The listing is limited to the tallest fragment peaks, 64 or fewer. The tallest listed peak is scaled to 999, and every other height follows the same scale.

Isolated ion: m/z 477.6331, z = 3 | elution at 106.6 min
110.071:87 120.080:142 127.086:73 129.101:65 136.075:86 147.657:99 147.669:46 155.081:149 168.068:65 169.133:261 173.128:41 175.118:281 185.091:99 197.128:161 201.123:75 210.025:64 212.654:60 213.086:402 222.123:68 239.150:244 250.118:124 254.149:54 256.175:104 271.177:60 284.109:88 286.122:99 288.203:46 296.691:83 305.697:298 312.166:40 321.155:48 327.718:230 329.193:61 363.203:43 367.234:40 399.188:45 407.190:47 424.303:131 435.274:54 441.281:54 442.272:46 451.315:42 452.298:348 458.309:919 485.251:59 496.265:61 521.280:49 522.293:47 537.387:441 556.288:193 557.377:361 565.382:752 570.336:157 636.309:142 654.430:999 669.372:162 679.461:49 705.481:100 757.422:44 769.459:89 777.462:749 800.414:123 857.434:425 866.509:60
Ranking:
* VRPVLPDPVGLLR	0.99
Modifications: none | Share of listed intensity explained: 66% | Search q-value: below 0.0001 | Protein match: Nicotinate-nucleotide--dimethylbenzimidazole phosphoribosyltransferase (cobT, P9WP85) | Location: 221-233 | Species: Mycobacterium tuberculosis | Measured neutral mass: 1429.877 Da
Annotation:
m/z 120.080: b2-NH3 2+
m/z 169.133: internal PV-CO
m/z 175.118: y1
m/z 185.091: internal PD-CO
m/z 197.128: internal PV
m/z 213.086: internal PD
m/z 239.150: b2-NH3
m/z 254.149: internal PVG
m/z 256.175: b2
m/z 271.177: y2-NH3
m/z 288.203: y2
m/z 327.718: y6 2+
m/z 367.234: internal PVGL
m/z 424.303: a4
m/z 435.274: b4-NH3
m/z 441.281: y4-NH3
m/z 452.298: b4
m/z 458.309: y4
m/z 522.293: internal PVLPD
m/z 537.387: a5
m/z 557.377: y5
m/z 565.382: b5
m/z 654.430: y6
m/z 769.459: y7
m/z 777.462: b7
m/z 866.509: y8

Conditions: This sample is of Mycobacterium tuberculosis H37Rv origin. Proteins were subjected to digestion with trypsin. Mass spectrometer used: Orbitrap Eclipse.